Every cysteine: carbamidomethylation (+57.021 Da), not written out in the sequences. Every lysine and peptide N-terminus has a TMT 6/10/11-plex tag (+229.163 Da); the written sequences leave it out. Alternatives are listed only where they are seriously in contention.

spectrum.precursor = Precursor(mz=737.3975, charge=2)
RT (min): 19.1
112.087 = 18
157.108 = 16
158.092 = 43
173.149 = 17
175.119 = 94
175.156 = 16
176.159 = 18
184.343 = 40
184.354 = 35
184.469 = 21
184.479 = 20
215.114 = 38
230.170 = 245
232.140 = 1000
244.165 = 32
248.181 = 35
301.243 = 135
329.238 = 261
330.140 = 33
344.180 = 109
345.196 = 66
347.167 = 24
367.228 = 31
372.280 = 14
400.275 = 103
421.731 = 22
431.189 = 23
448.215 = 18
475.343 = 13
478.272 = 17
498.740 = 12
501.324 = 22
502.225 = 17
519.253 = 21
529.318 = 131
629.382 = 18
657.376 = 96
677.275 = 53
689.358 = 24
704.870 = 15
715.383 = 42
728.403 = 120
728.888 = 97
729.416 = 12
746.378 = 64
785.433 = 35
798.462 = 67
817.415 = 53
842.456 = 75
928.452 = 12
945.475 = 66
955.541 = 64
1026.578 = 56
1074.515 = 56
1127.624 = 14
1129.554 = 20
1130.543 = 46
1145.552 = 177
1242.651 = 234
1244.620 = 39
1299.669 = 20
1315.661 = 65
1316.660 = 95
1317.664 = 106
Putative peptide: VAEQAGGLATDGR (firm, 99%)
Mods: only the fixed ones
Formula: C58[13C]4H105N18[15N]O22
Calculated mass: 1472.7786 Da
Mass error: +1.2 ppm
Bonds covered: 12 of 12
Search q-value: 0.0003
Source protein: Fructose-1,6-bisphosphatase class 1 (fbp, A0A6P1ZK35)
Position in protein: 291-303
Peptide ends: one end was not made by the enzyme
Residues the ladder does not order: none
Explained peaks: 175.12: y1; 232.14: y2; 347.17: y3; 448.22: y4; 519.25: y5; 689.36: y7; 746.38: y8; 817.42: y9; 945.48: y10; 1074.52: y11; 1145.55: y12; 329.24: b1; 400.28: b2; 529.32: b3; 657.38: b4; 785.43: b6; 842.46: b7; 955.54: b8; 1026.58: b9; 1127.62: b10; 1242.65: b11; 1299.67: b12; 157.11: y1-H2O; 158.09: y1-NH3; 215.11: y2-NH3; 330.14: y3-NH3; 431.19: y4-NH3; 502.23: y5-NH3; 928.45: y10-NH3; 301.24: a1; 372.28: a2; 501.32: a3; 629.38: a4; 728.89: precursor-NH3²⁺; 112.09: imm. R-NH3; 230.17: whole tag

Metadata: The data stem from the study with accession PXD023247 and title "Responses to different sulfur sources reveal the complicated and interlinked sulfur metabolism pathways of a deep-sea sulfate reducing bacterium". Biological source: Oceanidesulfovibrio marinus. A sulfate-reducing bacterium isolated from deep-sea cold seep sediment was grown in sulfate-reducing medium with different added sulfur sources (sulfate, thiosulfate, sulfite, sulfide) or incubated in situ at a cold seep versus the laboratory, and its proteome was compared by TMT-labelled quantitative proteomics. The runs are high-pH reverse-phase fractions of a pooled TMT-labelled peptide mixture. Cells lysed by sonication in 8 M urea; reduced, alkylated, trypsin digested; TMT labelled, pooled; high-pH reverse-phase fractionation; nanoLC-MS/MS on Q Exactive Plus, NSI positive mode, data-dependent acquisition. Sample conditions: run type: fraction series; strain: CS1; material: cells. Digestion: trypsin. Instrument: Q Exactive Plus (fragmentation by HCD).